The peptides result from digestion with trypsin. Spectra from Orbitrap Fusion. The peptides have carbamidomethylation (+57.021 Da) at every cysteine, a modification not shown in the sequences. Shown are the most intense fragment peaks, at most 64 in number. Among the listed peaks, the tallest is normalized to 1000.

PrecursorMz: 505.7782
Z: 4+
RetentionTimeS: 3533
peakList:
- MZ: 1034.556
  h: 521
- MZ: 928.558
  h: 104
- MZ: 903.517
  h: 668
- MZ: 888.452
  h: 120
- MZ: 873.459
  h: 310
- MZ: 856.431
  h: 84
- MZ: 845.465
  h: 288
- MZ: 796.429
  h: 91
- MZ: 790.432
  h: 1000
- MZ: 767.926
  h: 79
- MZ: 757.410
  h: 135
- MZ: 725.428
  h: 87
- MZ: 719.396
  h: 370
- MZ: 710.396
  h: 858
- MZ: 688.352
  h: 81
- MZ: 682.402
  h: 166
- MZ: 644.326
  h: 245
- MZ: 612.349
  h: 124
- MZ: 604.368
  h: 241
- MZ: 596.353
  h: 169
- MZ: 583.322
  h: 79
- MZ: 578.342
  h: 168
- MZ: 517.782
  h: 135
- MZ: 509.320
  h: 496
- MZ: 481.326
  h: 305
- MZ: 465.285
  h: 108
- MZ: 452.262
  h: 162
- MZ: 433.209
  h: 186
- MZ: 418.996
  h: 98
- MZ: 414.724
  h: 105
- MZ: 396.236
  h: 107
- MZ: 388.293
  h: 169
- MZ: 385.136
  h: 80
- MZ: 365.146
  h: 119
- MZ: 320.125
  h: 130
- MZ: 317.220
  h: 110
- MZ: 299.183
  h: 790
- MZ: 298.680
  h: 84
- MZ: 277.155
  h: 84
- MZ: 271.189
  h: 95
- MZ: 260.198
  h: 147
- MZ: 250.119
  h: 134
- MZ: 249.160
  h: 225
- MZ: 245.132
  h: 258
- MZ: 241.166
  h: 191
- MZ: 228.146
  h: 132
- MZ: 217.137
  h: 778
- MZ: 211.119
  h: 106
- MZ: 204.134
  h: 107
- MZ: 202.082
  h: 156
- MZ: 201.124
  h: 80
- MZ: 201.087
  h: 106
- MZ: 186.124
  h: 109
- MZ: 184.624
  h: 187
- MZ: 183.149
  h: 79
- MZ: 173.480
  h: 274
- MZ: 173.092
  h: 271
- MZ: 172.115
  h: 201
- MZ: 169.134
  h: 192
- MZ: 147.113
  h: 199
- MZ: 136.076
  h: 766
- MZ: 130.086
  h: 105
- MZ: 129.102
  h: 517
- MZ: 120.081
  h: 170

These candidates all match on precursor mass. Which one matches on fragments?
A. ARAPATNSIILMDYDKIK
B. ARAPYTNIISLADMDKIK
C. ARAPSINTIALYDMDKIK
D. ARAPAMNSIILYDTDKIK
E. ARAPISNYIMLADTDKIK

Best fit: E
Count of matched b and y ions: 6 for A, 6 for B, 9 for C, 8 for D and 18 for E.

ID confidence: 0.99
Matched peaks: 790.432: y(7), 710.396: b(7), 299.183: b(3), 217.137: int IM-CO, 136.076: Imm-Y, 903.517: y(8), 1034.556: y(9), 129.102: y(1)-H2O, 509.320: b(5), 719.396: y(6), 873.459: b(8), 481.326: a(5), 845.465: a(8), 245.132: int IM, 604.368: y(5), 249.160: int YI-CO, 147.113: y(1), 388.293: y(3), 596.353: b(6), 578.342: b(6)-H2O, 682.402: a(7), 452.262: y(8)++, 202.082: int SN, 260.198: y(2), 517.782: y(9)++, 228.146: b(2), 365.146: int SNY, 396.236: b(4), 211.119: b(2)-NH3, 130.086: y(1)-NH3, 271.189: a(3), 856.431: b(8)-NH3, 298.680: b(6)++, 277.155: int YI, 201.124: int IS